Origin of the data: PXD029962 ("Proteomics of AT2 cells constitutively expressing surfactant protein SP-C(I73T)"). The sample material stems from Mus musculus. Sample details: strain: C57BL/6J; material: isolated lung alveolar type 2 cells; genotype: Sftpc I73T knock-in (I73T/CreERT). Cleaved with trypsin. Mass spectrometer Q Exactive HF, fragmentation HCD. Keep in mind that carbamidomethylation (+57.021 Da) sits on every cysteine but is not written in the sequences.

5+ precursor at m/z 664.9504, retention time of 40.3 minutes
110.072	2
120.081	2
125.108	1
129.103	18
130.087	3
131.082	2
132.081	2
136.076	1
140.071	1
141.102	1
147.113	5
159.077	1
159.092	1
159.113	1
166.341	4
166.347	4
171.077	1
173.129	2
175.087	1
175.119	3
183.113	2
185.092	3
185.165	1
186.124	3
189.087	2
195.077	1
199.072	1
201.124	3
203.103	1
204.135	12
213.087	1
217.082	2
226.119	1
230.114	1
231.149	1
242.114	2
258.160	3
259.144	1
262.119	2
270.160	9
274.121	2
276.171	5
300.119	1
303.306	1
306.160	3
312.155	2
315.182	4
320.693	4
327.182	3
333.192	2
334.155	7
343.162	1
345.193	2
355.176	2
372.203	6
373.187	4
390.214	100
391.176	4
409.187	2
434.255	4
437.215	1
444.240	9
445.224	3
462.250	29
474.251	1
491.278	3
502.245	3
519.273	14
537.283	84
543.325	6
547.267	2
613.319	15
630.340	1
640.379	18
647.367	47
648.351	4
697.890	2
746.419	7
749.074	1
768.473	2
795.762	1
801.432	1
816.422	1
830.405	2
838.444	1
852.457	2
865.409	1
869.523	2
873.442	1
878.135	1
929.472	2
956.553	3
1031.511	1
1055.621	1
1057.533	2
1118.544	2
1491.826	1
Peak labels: 110.07 (imm(H)); 173.13 (a2); 175.12 (y1); 183.11 (b2-18); 201.12 (b2); 312.16 (b3-18); 320.69 (y6^2); 543.33 (y5); 640.38 (y6); 697.89 (y14^2); 746.42 (y15^2); 768.47 (y7); 801.43 (y24^3); 869.52 (y8); 956.55 (y9); 1055.62 (y10); 1491.83 (y15)
Assignment: LSETGTTTQSAGLDHTTKPPGGQVSTKPPAVTR
Confidence in the match: very likely
Chemical formula: C140H234N42O51
Precursor error: +4.5 ppm
Species: Mus musculus
Observed mass: 3319.716 Da